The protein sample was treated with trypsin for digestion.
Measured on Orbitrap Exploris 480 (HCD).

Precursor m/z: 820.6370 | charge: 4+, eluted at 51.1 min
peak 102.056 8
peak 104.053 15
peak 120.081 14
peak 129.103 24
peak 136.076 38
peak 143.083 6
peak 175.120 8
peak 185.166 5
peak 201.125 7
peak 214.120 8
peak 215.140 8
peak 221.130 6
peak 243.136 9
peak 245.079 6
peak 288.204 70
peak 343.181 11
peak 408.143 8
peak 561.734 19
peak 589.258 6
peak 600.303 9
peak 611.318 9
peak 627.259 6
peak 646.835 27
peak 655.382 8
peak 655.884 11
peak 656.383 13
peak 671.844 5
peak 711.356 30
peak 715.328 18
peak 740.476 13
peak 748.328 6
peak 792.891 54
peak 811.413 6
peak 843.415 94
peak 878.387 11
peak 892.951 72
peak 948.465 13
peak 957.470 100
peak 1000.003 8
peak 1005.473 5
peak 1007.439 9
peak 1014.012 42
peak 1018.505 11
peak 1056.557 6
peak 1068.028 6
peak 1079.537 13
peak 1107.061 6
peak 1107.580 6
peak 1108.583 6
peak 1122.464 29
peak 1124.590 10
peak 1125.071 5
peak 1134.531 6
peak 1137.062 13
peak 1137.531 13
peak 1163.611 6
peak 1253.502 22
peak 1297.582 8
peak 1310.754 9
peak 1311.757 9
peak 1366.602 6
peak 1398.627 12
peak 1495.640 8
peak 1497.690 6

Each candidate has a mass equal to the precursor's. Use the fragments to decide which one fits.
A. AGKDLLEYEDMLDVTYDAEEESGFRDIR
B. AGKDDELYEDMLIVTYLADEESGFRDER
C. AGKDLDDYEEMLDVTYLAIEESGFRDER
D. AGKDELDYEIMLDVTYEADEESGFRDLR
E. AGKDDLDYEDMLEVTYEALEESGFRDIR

Best fit: E

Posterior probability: 99%
Ions assigned:
102.056 → imm. E
104.053 → imm. M
120.081 → imm. F
136.076 → imm. Y
175.120 → y1
201.125 → int(VT)
215.140 → int(LE-CO)
243.136 → int(LE)
245.079 → int(ED)
288.204 → y2
408.143 → int(DYE)
561.734 → b10++
600.303 → b6
611.318 → y10++
627.259 → b11++
646.835 → y11++
711.356 → y12++
715.328 → b7
748.328 → b13++
792.891 → y13++
843.415 → y14++
878.387 → b8
892.951 → y15++
948.465 → y16-H2O++
957.470 → y16++
1007.439 → b9
1014.012 → y17++
1079.537 → y18++
1122.464 → b10
1137.062 → y19++
1253.502 → b11
1366.602 → b12
1495.640 → b13